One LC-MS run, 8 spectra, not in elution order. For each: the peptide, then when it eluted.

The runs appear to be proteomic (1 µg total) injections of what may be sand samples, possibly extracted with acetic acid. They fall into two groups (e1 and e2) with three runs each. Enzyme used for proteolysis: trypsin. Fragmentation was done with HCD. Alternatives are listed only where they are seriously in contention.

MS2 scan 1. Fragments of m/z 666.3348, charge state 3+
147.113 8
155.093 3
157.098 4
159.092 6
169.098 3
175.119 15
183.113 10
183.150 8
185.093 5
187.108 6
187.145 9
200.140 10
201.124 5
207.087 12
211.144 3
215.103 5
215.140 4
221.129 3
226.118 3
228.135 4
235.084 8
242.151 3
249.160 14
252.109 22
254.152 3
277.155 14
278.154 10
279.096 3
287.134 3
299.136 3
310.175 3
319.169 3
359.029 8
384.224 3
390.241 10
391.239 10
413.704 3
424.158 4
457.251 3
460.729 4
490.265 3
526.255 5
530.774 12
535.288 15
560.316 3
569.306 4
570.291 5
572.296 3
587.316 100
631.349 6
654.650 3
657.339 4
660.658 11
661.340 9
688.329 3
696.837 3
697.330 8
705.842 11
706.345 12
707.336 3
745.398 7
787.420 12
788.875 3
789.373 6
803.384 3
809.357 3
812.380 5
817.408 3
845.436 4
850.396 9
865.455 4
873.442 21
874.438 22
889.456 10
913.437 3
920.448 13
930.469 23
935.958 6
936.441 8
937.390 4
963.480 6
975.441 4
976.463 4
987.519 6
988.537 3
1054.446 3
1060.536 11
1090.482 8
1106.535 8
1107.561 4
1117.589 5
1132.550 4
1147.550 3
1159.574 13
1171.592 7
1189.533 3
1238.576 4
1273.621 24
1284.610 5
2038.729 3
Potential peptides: {"HNGDFVRPISATDPSVER": "99%"}
Peak annotations: {"y(5)": 587.316, "y(17)²⁺": 930.469, "y(8)": 874.438, "b(2)": 252.109, "y(16)²⁺": 873.442, "y(1)": 175.119, "b(13)²⁺ 13C": 706.345, "y(14)²⁺": 787.420, "b(13)²⁺": 705.842, "precursor-NH3³⁺": 660.658, "b(10)-NH3": 1106.535, "b(2)-NH3": 235.084, "b(13)-NH3²⁺": 697.330, "y(11)": 1171.592, "b(15)-NH3²⁺": 789.373, "y(5)-NH3": 570.291, "b(4)": 424.158, "y(5)-H2O": 569.306, "b(15)-H2O²⁺": 788.875, "y(4)": 490.265, "b(7)²⁺": 413.704, "y(7)": 803.384, "b(13)-H2O²⁺": 696.837, "y(2)-NH3": 287.134}
tR = 29.2 min

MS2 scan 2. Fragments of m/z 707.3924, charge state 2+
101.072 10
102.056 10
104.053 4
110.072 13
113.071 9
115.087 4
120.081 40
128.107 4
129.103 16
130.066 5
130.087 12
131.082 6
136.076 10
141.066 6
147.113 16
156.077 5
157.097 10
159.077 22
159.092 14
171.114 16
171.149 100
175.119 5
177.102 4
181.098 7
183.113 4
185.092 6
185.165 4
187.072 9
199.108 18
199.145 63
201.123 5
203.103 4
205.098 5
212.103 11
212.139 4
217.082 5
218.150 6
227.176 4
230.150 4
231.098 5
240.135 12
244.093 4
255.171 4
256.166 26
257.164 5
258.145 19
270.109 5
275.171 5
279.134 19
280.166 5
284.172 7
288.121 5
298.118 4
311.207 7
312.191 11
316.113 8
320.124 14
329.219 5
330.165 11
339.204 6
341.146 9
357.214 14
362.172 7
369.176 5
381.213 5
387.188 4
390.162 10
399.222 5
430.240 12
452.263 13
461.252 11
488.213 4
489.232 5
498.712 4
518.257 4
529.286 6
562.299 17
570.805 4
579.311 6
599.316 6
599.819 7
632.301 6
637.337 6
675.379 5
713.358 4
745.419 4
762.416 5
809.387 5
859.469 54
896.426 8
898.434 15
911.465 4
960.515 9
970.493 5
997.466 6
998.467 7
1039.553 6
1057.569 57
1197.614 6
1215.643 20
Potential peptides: {"VVGTPTPSLTWQK": "99%"}
Peak annotations: {"a(2)": 171.149, "b(2)": 199.145, "y(9)": 1057.569, "y(7)": 859.469, "b(3)": 256.166, "internal GT": 159.077, "y(11)": 1215.643, "y(2)-NH3": 258.145, "internal TP": 199.108, "y(4)": 562.299, "y(1)": 147.113, "y(1)-H2O": 129.103, "internal TP-CO": 171.114, "b(4)": 357.214, "W immonium": 159.092, "y(1)-NH3": 130.087, "y(7)²⁺": 430.240, "y(3)": 461.252, "internal VG": 157.097, "Q immonium": 101.072, "y(8)": 960.515, "internal TP-H2O": 181.098, "y(11)-H2O²⁺ 13C": 599.819, "b(4)-H2O": 339.204, "y(11)-H2O²⁺": 599.316, "internal GT-H2O": 141.066, "internal GT-CO": 131.082, "internal PS": 185.092, "y(9)²⁺": 529.286, "y(9)-H2O": 1039.553, "y(5)": 675.379, "internal TPSL": 399.222, "y(2)": 275.171, "internal SL": 201.123, "y(6)": 762.416, "a(4)": 329.219, "internal PSLTWQ": 713.358, "y(10)-H2O²⁺": 570.805, "internal SL-H2O": 183.113}
tR = 40.9 min

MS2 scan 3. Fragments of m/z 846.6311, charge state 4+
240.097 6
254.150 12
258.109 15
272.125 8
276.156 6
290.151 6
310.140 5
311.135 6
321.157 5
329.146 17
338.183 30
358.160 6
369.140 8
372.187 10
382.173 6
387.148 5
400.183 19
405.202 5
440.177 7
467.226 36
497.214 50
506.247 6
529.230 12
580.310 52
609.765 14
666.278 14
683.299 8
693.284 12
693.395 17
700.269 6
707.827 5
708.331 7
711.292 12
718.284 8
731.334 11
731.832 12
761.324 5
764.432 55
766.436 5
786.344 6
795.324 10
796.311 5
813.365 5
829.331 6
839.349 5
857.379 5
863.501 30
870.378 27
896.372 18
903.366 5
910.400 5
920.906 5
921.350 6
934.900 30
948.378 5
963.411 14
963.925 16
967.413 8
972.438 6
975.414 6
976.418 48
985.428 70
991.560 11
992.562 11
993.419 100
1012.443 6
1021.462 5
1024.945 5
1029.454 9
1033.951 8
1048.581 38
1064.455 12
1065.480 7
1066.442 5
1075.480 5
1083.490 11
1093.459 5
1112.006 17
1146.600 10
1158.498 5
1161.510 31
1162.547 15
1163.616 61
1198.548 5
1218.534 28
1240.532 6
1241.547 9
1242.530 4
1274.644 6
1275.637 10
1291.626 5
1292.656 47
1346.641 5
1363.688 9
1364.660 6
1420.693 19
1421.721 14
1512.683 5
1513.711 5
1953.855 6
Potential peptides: {"DIEESHPGRPDLDYDETPVGPAPTEC(+57.02)TEEK": "99%"}
Peak annotations: {"y(8)": 993.419, "b(17)²⁺": 985.428, "y(8)²⁺": 497.214, "b(17)-H2O²⁺": 976.418, "y(10)": 1161.510, "b(16)²⁺": 934.900, "y(11)": 1218.534, "b(15)²⁺": 870.378, "y(7)": 896.372, "b(20)²⁺": 1112.006, "y(11)²⁺": 609.765, "y(5)": 666.278, "b(13)²⁺ 13C": 731.832, "b(6)": 711.292, "b(6)-H2O": 693.284, "internal PVG": 254.150, "y(9)": 1064.455, "b(13)²⁺": 731.334, "b(19)²⁺": 1083.490, "y(6)": 795.324, "a(6)": 683.299, "b(18)²⁺": 1033.951, "y(13)²⁺ 13C": 708.331, "y(7)-NH3²⁺": 440.177, "y(4)": 506.247, "b(3)": 358.160, "y(2)": 276.156, "y(8)-H2O": 975.414, "b(9)": 1021.462, "b(18)-H2O²⁺": 1024.945, "y(3)": 405.202, "b(12)": 1346.641, "y(13)²⁺": 707.827}
tR = 40.6 min

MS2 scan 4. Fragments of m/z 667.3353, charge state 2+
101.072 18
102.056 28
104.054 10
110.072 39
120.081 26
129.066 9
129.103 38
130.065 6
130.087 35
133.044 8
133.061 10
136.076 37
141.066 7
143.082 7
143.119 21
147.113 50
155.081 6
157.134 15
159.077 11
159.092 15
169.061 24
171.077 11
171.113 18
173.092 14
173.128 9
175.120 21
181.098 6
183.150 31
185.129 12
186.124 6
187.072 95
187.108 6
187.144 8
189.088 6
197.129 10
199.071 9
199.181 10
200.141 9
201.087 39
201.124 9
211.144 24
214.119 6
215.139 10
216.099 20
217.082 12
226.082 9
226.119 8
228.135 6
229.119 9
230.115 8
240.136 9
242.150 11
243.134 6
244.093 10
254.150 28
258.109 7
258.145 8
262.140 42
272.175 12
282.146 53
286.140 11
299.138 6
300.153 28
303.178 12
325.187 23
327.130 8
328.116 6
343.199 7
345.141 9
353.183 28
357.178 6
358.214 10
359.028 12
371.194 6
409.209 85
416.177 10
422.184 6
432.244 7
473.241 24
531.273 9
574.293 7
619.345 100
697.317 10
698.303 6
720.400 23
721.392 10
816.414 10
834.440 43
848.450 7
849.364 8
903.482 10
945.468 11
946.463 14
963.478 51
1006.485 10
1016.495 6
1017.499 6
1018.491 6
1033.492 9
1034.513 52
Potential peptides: {"EGLAENTPIFDK": "99%"}
Peak annotations: {"y(5)": 619.345, "b(2)": 187.072, "y(3)": 409.209, "b(3)-H2O": 282.146, "y(9)": 1034.513, "y(8)": 963.478, "y(1)": 147.113, "y(7)": 834.440, "y(2)": 262.140, "internal AE": 201.087, "y(1)-H2O": 129.103, "y(1)-NH3": 130.087, "internal PI-CO": 183.150, "b(4)-H2O": 353.183, "b(3)": 300.153, "a(1)": 102.056, "F immonium": 120.081, "y(8)-H2O²⁺": 473.241, "internal PI": 211.144, "b(2)-H2O": 169.061, "y(6)": 720.400, "internal GL-CO": 143.119, "internal NT": 216.099, "internal GL": 171.113, "internal LA-CO": 157.134, "internal AE-CO": 173.092, "y(8)-NH3": 946.463, "internal LA": 185.129, "y(8)-H2O": 945.468, "a(2)": 159.077, "internal GLA": 242.150, "internal EN": 244.093, "y(7)-H2O": 816.414, "internal PIF": 358.214, "internal AENT": 416.177, "b(7)-H2O": 697.317, "internal ENT": 345.141, "internal EN-H2O": 226.082, "internal ENT-H2O": 327.130, "a(4)": 343.199, "b(4)": 371.194, "y(9)-NH3": 1017.499, "b(7)-NH3": 698.303, "y(9)-H2O": 1016.495}
tR = 40.7 min

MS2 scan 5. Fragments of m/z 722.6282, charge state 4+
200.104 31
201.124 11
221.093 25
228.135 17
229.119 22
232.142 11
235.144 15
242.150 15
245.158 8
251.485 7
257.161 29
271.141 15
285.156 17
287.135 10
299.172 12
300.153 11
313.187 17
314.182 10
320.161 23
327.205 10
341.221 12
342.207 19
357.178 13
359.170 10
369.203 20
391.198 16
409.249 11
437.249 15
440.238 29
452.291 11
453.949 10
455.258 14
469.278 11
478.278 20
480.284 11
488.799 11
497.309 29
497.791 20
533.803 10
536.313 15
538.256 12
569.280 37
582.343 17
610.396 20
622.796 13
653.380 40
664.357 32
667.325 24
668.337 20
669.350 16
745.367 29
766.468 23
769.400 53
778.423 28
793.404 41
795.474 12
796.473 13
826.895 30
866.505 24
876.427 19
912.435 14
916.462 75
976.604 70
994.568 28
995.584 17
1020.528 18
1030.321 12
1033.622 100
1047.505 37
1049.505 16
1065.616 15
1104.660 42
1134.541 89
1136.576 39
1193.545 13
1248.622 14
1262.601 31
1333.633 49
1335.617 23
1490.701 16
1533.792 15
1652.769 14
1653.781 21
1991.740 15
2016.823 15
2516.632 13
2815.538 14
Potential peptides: {"GAGVGLGLVAAAGAAVYGVAQSMFTVEAGHR": "98%"}
Peak annotations: {"y(10)": 1134.541, "y(8)": 916.462, "y(7)": 769.400, "y(12)": 1333.633, "y(9)": 1047.505, "y(5)": 569.280, "internal AAG": 200.104, "y(11)": 1262.601, "y(15)²⁺": 826.895, "a(4)": 257.161, "y(4)": 440.238, "y(14)²⁺": 745.367, "b(13)": 994.568, "b(11)": 866.505, "y(12)²⁺": 667.325, "internal VYG": 320.161, "y(15) 13C": 1653.781, "y(6)": 668.337, "y(3)": 369.203, "y(16)²⁺": 876.427, "internal VAAA": 313.187, "b(4)": 285.156, "internal AGV": 228.135, "internal AVYG": 391.198, "b(14)": 1065.616, "internal AAAG": 271.141, "internal VAA": 242.150, "b(6)-H2O": 437.249, "b(6)": 455.258, "y(15)": 1652.769, "y(11)-H2O²⁺": 622.796, "internal VEAG": 357.178, "internal VAQ": 299.172, "b(10)": 795.474, "internal GLGL": 341.221, "internal VEA": 300.153, "internal AQS": 287.135, "internal GVGL": 327.205}
tR = 104.6 min

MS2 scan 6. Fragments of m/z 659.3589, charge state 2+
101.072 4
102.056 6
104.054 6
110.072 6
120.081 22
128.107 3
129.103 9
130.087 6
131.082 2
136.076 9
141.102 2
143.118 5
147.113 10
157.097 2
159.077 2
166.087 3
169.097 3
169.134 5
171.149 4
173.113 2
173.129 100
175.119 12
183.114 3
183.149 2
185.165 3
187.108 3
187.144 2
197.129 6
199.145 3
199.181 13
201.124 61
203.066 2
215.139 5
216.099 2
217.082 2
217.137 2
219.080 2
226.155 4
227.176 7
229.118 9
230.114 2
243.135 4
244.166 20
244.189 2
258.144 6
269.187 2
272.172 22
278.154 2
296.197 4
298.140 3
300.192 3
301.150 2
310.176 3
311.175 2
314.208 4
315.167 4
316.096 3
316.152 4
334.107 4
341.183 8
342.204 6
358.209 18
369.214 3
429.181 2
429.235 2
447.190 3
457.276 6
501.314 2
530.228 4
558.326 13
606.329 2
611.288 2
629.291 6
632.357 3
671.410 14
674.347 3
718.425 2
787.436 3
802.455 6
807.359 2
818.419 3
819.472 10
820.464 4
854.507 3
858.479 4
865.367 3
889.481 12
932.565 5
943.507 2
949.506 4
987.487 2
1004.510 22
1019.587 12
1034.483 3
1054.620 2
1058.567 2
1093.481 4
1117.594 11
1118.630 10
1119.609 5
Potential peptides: {"SLIDSMLTVNPK": "99%"}
Peak annotations: {"a(2)": 173.129, "b(2)": 201.124, "y(9)": 1004.510, "y(2)": 244.166, "y(3)": 358.209, "y(6)": 671.410, "internal LI-CO": 199.181, "y(5)": 558.326, "y(8)": 889.481, "y(10)": 1117.594, "y(1)": 147.113, "internal ID": 229.118, "y(1)-H2O": 129.103, "y(3)-NH3": 341.183, "internal LI": 227.176, "internal LID": 342.204, "y(7)": 802.455, "internal LT-H2O": 197.129, "M immonium": 104.054, "b(6)-H2O": 629.291, "y(4)": 457.276, "y(1)-NH3": 130.087, "internal LT": 215.139, "y(2)-H2O": 226.155, "internal IDS": 316.152, "b(3)-H2O": 296.197, "b(3)": 314.208, "internal DSM": 334.107, "internal TVN": 315.167, "internal IDS-H2O": 298.140, "internal DSM-H2O": 316.096, "b(2)-H2O": 183.114, "internal IDSM": 447.190, "internal SM": 219.080, "internal LT-CO": 187.144, "y(9)-NH3": 987.487, "b(4)": 429.235, "internal DS": 203.066, "internal VNP": 311.175}
tR = 58.9 min

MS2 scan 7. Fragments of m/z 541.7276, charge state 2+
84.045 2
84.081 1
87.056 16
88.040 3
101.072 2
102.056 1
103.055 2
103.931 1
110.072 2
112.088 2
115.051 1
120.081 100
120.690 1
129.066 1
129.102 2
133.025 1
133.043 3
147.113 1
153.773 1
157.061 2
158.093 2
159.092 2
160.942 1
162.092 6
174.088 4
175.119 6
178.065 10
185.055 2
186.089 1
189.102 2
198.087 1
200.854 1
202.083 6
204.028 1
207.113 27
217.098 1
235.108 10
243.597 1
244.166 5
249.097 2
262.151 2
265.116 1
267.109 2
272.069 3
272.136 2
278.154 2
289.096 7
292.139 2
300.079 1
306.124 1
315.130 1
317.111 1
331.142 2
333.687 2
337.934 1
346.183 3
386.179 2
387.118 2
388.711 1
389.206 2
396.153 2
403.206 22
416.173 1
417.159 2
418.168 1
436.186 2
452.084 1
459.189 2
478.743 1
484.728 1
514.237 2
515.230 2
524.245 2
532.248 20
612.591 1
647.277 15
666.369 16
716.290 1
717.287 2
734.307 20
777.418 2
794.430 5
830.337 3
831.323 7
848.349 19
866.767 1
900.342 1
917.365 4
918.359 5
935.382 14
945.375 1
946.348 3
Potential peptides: {"FSNSDEGGNR": "99%"}
Peak annotations: {"F immonium": 120.081, "a(2)": 207.113, "y(4)": 403.206, "y(7)": 734.307, "y(5)": 532.248, "y(8)": 848.349, "N immonium": 87.056, "y(6)": 647.277, "y(9)": 935.382, "b(2)": 235.108, "y(8)-NH3": 831.323, "internal SN": 202.083, "y(1)": 175.119, "y(9)-NH3": 918.359, "internal SN-CO": 174.088, "y(9)-H2O": 917.365, "D immonium": 88.040, "y(3)": 346.183, "y(8)-H2O": 830.337, "y(5)-H2O": 514.237, "R-NH3 immonium": 112.088, "y(7)-NH3": 717.287, "y(4)-NH3": 386.179, "y(1)-NH3": 158.093, "y(9)-H2O²⁺": 459.189, "b(3)-H2O": 331.142, "b(4)": 436.186, "E-H2O immonium": 84.045, "y(2)-NH3": 272.136, "internal NSD": 317.111, "E immonium": 102.056, "b(2)-H2O": 217.098, "internal GG": 115.051}
tR = 7.7 min

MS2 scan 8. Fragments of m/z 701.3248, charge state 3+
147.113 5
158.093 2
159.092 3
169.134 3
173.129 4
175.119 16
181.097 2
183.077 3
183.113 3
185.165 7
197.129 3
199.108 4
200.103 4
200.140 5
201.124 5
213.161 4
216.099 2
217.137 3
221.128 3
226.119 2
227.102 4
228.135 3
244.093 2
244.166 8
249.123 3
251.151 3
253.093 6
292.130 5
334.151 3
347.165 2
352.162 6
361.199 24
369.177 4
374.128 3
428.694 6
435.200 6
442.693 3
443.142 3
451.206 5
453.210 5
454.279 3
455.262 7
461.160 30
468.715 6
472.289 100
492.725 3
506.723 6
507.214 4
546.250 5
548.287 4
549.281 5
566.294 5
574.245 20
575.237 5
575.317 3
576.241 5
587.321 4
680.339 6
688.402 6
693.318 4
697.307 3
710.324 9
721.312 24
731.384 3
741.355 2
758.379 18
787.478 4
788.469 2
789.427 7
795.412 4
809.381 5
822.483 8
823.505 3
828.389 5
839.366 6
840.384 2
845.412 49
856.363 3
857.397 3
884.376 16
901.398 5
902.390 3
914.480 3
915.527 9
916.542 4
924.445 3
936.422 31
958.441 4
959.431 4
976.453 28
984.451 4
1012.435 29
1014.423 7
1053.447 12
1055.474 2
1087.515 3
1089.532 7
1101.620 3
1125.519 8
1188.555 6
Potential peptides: {"HDVTINEEDLPESFDWR": "99%"}
Peak annotations: {"y(7)": 936.422, "y(2)": 361.199, "y(1)": 175.119, "b(9)": 1053.447, "y(5)": 710.324, "b(4)-H2O": 435.200, "y(7)²⁺": 468.715, "y(6)": 839.366, "b(6)": 680.339, "b(2)": 253.093, "b(3)": 352.162, "b(4)": 453.210, "b(5)": 566.294, "b(7)": 809.381, "b(5)-H2O": 548.287, "W immonium": 159.092, "b(3)-H2O": 334.151, "y(1)-NH3": 158.093}
Probably mixed in: C(+57.02)YHIFYQIMSGNDPSLR (3+, m/z 700.99): b(3) 461.160, y(4) 472.289, b(4) 574.245, b(5) 721.312, y(7) 758.379, y(8) 845.412, b(6) 884.376, y(9) 976.453, b(7) 1012.435, y(10) 1089.532, b(8) 1125.519
tR = 58.4 min